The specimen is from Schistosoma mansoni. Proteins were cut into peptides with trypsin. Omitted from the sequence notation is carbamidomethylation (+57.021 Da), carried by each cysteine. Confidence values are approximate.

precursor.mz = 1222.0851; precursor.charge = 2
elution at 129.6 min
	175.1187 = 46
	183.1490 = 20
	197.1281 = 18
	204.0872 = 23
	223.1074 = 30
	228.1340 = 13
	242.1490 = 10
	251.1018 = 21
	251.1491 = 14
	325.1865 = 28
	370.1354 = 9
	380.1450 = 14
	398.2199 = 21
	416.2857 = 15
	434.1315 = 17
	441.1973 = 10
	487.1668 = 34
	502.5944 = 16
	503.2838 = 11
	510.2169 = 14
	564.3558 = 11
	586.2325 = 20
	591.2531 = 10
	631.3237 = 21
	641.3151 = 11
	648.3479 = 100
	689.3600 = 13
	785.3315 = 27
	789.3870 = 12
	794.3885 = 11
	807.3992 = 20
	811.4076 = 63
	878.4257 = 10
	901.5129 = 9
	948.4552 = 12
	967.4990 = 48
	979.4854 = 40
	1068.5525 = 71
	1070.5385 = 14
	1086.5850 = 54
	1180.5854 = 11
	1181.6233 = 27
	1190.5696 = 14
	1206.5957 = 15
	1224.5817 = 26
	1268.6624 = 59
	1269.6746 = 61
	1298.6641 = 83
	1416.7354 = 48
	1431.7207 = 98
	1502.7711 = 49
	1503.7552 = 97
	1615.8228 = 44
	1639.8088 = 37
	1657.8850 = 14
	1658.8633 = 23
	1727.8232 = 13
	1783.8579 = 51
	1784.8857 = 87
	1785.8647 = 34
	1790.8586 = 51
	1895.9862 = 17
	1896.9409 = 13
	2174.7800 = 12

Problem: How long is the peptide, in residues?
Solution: Length: 22 residues.

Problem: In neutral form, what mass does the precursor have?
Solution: 2442.156 Da [(m/z − 1.00728) × 2].

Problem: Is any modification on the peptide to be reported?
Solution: Yes. To be listed: oxidation on M1.

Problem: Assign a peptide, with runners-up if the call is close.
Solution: M[Oxidation]DNGLIGSHAYSLTGVYPVNYR [99%]

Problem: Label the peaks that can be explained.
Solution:
648.3479 → y5+
1431.7207 → y12+
1068.5525 → y9+
811.4076 → y6+
1269.6746 → y11+ iso1
1268.6624 → y11+
1783.8579 → y16+
1502.7711 → y13+
967.4990 → y8+
175.1187 → y1+
1639.8088 → y14+
1181.6233 → y10+
631.3237 → y5-NH3+
434.1315 → b4+
1896.9409 → y17+
948.4552 → b10-CH4SO+
794.3885 → y6-NH3+
370.1354 → b4-CH4SO+

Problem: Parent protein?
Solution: Calpain (P27730), residues 305 to 326; the same sequence is also encoded elsewhere (other genes: 1).

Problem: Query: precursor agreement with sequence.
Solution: Taking 1222.0892 as the calculated m/z, the error equals -3.3 ppm.